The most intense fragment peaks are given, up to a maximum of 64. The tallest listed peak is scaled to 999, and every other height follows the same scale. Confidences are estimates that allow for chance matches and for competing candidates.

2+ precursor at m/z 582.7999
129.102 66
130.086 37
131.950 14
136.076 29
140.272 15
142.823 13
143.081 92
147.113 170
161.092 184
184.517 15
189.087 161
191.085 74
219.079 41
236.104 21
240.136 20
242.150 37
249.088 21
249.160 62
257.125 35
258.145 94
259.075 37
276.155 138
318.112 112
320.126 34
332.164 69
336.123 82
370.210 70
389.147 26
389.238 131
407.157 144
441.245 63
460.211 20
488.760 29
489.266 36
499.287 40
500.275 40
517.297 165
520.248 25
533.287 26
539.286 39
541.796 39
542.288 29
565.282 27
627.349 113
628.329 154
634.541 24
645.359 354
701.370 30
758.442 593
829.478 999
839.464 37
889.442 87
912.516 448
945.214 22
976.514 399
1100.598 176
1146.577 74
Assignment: STM[Oxidation]ALQQLEK
Confidence in the match: 0.99
Modifications: oxidation on M3
Explained intensity: 86%
Neutral mass: 1163.585 Da
Order taken from the database: none
Fragment matches: 129.102 is y1-H2O, 130.086 is y1-NH3, 147.113 is y1, 161.092 is a2, 189.087 is b2, 191.085 is int. M[Oxidation]A-CO, 219.079 is int. M[Oxidation]A, 242.150 is int. LQ, 249.088 is int. TM[Oxidation], 257.125 is int. QQ, 258.145 is y2-H2O, 276.155 is y2, 318.112 is b3-H2O, 320.126 is int. TM[Oxidation]A, 332.164 is int. M[Oxidation]AL, 336.123 is b3, 370.210 is int. LQQ, 389.147 is b4-H2O, 389.238 is y3, 407.157 is b4, 441.245 is int. ALQQ, 488.760 is y8²⁺, 499.287 is y4-H2O, 500.275 is y4-NH3, 517.297 is y4, 520.248 is b5, 539.286 is y9²⁺, 627.349 is y5-H2O, 628.329 is y5-NH3, 645.359 is y5, 758.442 is y6, 829.478 is y7, 889.442 is b8, 912.516 is y8-CH4SO, 976.514 is y8

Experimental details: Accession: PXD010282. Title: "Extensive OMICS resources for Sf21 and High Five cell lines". The study covers Spodoptera frugiperda and Trichoplusia ni. The sample: strain: High Five; material: cells; extract: tryptic peptides, high pH reversed-phase prefractionated; method: MaxQuant Andromeda peak list, HCD FTMS. Proteins were cut into peptides with trypsin. Peaks come from MaxQuant's processed lists, in which most multiply charged fragments are given as 1+.